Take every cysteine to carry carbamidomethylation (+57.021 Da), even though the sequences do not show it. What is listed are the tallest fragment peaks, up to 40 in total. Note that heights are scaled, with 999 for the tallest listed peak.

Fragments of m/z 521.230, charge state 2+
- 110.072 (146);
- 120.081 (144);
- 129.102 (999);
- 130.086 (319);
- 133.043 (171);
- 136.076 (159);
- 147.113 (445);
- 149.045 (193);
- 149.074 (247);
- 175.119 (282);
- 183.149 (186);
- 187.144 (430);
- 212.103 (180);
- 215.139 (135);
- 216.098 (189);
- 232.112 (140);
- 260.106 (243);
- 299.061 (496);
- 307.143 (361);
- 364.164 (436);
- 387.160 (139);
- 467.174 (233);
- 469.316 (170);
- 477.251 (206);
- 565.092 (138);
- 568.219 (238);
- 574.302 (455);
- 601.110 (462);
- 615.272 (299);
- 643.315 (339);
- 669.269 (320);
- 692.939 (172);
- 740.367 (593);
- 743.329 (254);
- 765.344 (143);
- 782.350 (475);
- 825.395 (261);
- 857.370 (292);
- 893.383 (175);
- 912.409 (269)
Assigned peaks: y1 +K 147.11; y2 +C 307.14; y3 +C 467.17; y4 +T 568.22; y5 +T 669.27; y6 +L 782.35; b2 +MQ 260.11; y1-H2O 129.10; y1-NH3 130.09; y7-NH3 893.38; a2 232.11; immonium C(cam) 133.04
Peptide matches:
1. MQLTTCCK (0.99)
Explained intensity: 36% | Organism: Apis mellifera

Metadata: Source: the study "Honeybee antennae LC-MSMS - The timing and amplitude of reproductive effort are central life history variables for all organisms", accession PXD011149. Organism: Apis mellifera. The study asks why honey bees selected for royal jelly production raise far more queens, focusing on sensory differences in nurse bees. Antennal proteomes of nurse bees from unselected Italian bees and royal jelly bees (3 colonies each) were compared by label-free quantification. Peptides were produced with trypsin as the protease. Note that the instrument was Q Exactive.